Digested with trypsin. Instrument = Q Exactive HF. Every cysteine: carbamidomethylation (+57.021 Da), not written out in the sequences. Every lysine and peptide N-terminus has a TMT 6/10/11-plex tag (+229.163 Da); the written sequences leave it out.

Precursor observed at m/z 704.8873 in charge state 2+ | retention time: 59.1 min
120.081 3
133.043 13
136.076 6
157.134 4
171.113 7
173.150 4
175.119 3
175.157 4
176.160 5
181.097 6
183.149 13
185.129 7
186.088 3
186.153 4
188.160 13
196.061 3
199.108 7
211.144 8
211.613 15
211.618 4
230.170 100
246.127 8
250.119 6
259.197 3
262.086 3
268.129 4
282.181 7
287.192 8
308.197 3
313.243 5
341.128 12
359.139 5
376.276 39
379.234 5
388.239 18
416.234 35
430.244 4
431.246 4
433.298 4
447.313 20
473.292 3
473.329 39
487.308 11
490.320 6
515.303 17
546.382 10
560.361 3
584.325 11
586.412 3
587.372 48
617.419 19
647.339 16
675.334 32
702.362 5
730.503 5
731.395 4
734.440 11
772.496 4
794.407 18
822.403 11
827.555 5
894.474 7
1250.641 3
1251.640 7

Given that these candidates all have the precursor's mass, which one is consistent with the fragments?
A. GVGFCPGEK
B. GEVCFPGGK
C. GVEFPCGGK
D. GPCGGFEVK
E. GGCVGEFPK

B
b and y ions with a match: 2 for A, 11 for B, 6 for C, 2 for D and 3 for E.

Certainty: 0.99
Annotated peaks: 120.08 [imm. F] | 133.04 [imm. C(cam)] | 230.17 [whole tag] | 259.20 [a1] | 287.19 [b1] | 376.28 [y1] | 388.24 [a2] | 416.23 [b2] | 433.30 [y2] | 473.29 [y3-NH3] | 487.31 [a3] | 490.32 [y3] | 515.30 [b3] | 587.37 [y4] | 647.34 [a4] | 675.33 [b4] | 734.44 [y5] | 794.41 [a5] | 822.40 [b5] | 894.47 [y6]